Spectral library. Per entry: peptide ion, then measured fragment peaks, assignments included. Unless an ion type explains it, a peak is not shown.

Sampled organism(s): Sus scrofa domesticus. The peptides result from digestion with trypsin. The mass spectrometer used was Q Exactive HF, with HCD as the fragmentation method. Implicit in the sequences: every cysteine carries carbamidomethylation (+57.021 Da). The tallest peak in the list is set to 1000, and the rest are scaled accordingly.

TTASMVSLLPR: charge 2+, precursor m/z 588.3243
mz=104.053 int=234 immonium M
mz=175.119 int=718 y1
mz=185.092 int=652 b2-H2O
mz=203.103 int=395 b2
mz=255.144 int=312 y2-NH3
mz=256.127 int=295 b3-H2O
mz=272.171 int=216 y2
mz=585.372 int=813 y5
mz=684.436 int=514 y6
mz=815.474 int=394 y7
mz=902.510 int=1000 y8
mz=973.546 int=841 y9
Reliability: 99%

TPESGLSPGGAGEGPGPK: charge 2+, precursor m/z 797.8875
mz=129.103 int=86 y1-H2O
mz=171.113 int=136 a2
mz=199.107 int=172 b2
mz=227.103 int=192 PE internal
mz=244.166 int=106 y2
mz=328.150 int=104 b3
mz=398.239 int=139 y4
mz=454.186 int=81 b5-H2O
mz=455.260 int=295 y5
mz=567.279 int=88 b6-H2O
mz=641.322 int=107 y7
mz=826.398 int=158 b9
mz=923.458 int=1000 y11
mz=1010.494 int=414 y12
mz=1123.570 int=104 y13
mz=1180.613 int=151 y14
mz=1267.612 int=124 y15
Reliability: 99%

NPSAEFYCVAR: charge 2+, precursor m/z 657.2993
mz=120.081 int=271 immonium F
mz=131.081 int=99 SA-CO internal
mz=136.075 int=1000 immonium Y
mz=159.076 int=120 SA internal
mz=175.118 int=324 y1
mz=184.107 int=145 a2
mz=185.091 int=154 PS internal
mz=195.076 int=236 b2-NH3
mz=201.086 int=110 AE internal
mz=212.102 int=288 b2
mz=229.130 int=108 y2-NH3
mz=281.123 int=176 b3-H2O
mz=282.108 int=139 b3-NH3
mz=299.137 int=194 b3
mz=385.170 int=92 PSAE internal
mz=505.252 int=349 y4
mz=668.319 int=514 y5
mz=798.366 int=101 y6-NH3
mz=815.380 int=781 y6
mz=926.420 int=110 y7-H2O
mz=944.420 int=590 y7
mz=1015.457 int=828 y8
mz=1102.496 int=661 y9
Reliability: 99%